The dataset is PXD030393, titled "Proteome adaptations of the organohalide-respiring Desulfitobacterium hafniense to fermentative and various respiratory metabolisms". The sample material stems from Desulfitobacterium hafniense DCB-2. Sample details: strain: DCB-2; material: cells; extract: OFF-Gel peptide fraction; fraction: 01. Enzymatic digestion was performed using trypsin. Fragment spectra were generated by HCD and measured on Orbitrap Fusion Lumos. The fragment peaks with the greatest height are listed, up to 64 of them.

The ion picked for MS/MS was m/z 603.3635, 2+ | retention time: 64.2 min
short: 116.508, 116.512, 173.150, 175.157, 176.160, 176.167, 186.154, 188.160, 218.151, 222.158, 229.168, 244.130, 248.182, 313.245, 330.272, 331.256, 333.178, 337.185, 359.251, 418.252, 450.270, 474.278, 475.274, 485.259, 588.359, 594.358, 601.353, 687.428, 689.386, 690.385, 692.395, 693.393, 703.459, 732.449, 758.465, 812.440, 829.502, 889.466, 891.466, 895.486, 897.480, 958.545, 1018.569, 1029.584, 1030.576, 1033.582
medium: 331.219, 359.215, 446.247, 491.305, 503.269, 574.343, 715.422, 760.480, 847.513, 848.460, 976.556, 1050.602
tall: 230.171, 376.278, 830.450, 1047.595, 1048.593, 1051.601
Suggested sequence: (+229.16)-ESGVIDK(+229.16)
Est. probability: 0.98
Formula: C47[13C]8H94N10[15N]2O17; Monoisotopic mass: 1204.7069 Da; Mass error: +4.6 ppm; Bonds covered: 5 of 6; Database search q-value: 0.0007; Protein match: ATP synthase subunit beta (atpD, B8FZ34); Location: 198-204; Taxon: Desulfitobacterium hafniense
Fragment annotation:
  376.278 y1
  491.305 y2
  703.459 y4
  760.480 y5
  847.513 y6
  359.215 b1
  446.247 b2
  503.269 b3
  715.422 b5
  830.450 b6
  359.251 y1-NH3
  474.278 y2-NH3
  829.502 y6-H2O
  485.259 b3-H2O
  812.440 b6-H2O
  331.219 a1
  418.252 a2
  475.274 a3
  687.428 a5
  594.358 precursor-H2O^2
  244.130 int(SGV)
  230.171 whole tag